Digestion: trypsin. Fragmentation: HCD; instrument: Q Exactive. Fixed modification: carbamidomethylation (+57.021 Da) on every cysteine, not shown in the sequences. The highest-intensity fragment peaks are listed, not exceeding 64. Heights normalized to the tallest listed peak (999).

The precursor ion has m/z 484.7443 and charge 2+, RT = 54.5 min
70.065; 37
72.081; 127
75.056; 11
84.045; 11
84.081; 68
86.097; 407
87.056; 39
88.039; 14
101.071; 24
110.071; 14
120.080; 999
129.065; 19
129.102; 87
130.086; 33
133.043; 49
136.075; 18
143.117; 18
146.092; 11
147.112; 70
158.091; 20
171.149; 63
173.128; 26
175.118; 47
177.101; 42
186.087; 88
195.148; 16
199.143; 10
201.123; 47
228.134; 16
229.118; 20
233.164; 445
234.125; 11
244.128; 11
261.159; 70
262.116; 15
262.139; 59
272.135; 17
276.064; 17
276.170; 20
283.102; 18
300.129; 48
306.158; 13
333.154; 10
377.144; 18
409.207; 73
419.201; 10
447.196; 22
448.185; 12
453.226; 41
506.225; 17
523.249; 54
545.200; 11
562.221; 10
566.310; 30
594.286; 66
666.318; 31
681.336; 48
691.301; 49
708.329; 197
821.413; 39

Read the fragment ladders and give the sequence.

For precursor m/z 484.7443 and charge 2+: neutral mass 967.474 Da.

From a start of water plus a proton (19.018), the y ions read from the C-terminal end:
y1 147.112: +128.094 = K
y2 262.139: +115.027 = D
y3 409.207: +147.068 = F
y4 523.249: +114.042 = N
y5 594.286: +71.037 = A
y6 708.329: +114.043 = N
y7 821.413: +113.084 = L/I
Beyond the last y ion, up to the whole peptide (MH+): 147.07 = F

The peptide in the match is FLNANFDK, at 967.476 Da by calculation. Telling L from I takes more than these masses.

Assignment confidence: confident, 99%
Marked peaks:
immonium K-NH3 84.081
immonium L/I 86.097
immonium N 87.056
immonium D 88.039
immonium F 120.080
y1-H2O+ 129.102
y1-NH3+ 130.086
y1+ 147.112
internal NA-CO 158.091
internal NA 186.087
internal LN 228.134
a2+ 233.164
internal NF-CO 234.125
y2-H2O+ 244.128
b2+ 261.159
internal NF 262.116
y2+ 262.139
internal NAN 300.129
internal ANF 333.154
internal NFD 377.144
y3+ 409.207
internal NANF 447.196
y4-NH3+ 506.225
y4+ 523.249
y5+ 594.286
y6-NH3+ 691.301
y6+ 708.329
y7+ 821.413